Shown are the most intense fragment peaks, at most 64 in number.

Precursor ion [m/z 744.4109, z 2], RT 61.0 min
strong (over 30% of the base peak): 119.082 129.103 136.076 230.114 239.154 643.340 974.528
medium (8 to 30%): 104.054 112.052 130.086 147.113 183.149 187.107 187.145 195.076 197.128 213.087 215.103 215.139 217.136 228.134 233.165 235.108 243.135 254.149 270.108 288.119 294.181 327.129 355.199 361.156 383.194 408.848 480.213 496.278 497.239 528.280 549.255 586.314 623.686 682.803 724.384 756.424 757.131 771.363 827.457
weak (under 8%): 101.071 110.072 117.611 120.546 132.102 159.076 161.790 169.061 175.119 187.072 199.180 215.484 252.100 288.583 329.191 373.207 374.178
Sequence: EGTLLFAIGPDNIK (0.99)
Elemental formula: C68H110N16O21; Calculated mass: 1486.8031 Da; Error: +2.8 ppm; Bond coverage: 8 of 13; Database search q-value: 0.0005; From protein: Uncharacterized protein (TPE_2325, S6A917); Observed mass: 1486.807 Da; Order not fixed by the main ion series: E1-G2, P10-I13
Explained peaks: 129.103 is y(1)-H2O+, 130.086 is y(1)-NH3+, 147.113 is y(1)+, 159.076 is a(2)+, 169.061 is b(2)-H2O+, 187.072 is b(2)+, 270.108 is b(3)-H2O+, 288.119 is b(3)+, 327.129 is internal-PDN, 383.194 is b(4)-H2O+, 496.278 is b(5)-H2O+, 586.314 is y(5)+, 643.340 is y(6)+, 756.424 is y(7)+, 827.457 is y(8)+, 974.528 is y(9)+

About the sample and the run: The sample: organism: Treponema pedis; material: cell pellet. The sample was digested using trypsin. Data were collected on Q Exactive.